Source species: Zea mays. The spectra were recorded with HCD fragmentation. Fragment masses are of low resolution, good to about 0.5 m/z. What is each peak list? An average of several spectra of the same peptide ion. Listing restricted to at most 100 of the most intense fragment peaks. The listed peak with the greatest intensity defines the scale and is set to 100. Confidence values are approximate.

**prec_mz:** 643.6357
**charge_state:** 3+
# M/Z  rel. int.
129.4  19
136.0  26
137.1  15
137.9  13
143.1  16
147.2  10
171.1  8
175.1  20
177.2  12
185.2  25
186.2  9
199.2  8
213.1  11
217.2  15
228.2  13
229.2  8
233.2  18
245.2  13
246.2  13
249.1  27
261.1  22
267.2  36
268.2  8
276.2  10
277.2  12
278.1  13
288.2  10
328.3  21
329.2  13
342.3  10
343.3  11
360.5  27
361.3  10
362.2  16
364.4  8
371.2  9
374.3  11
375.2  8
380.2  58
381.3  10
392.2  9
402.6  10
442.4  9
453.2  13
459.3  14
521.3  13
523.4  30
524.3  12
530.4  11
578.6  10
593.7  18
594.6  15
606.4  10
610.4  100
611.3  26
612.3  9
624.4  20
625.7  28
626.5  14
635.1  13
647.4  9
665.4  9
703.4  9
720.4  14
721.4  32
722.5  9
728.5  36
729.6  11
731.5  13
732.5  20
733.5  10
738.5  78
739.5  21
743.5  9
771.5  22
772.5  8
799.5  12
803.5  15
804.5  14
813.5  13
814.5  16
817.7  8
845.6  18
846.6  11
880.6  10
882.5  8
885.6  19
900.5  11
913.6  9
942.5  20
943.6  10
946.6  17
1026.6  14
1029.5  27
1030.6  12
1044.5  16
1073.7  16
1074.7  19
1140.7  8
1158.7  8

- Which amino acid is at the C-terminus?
  The residue is arginine (R).

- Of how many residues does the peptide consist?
  The peptide has 16 residues.

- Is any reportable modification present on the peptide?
  No, none.

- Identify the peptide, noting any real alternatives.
  EHIPFFESGFQSYNAR, 99%

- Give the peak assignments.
  610.4: y5
738.5: y6
380.2: b3
267.2: b2
721.4: y6-NH3
523.4: y4
1029.5: y9
611.3: y5 iso1
771.5: b6
739.5: y6 iso1
624.4: b5
175.1: y1
942.5: y8
885.6: y7
1044.5: b9
362.2: b3-H2O
720.4: y6-H2O
1026.6: b9-H2O
246.2: y2
228.2: y2-H2O
1030.6: y9 iso1
524.3: y4 iso1
343.3: y3-NH3
900.5: b7 or y15^2+
381.3: b3 iso1
943.6: y8 iso1
342.3: y3-H2O
606.4: b5-H2O
743.5: a6
722.5: y6-NH3 iso1
882.5: b7-H2O
772.5: b6 iso1
1158.7: y10

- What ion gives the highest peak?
  The ion at m/z 610.4 is y5, corresponding to the last 5 residues (SYNAR), charge 1+.

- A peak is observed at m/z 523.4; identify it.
  Ion: y4. m/z: 523.4. Corresponds to the last 4 residues (YNAR), charge 1+.

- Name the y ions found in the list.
  y1, y2, y4, y5, y6, y7, y8, y9 and y10.

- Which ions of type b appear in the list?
  b2, b3, b5, b6 and b9.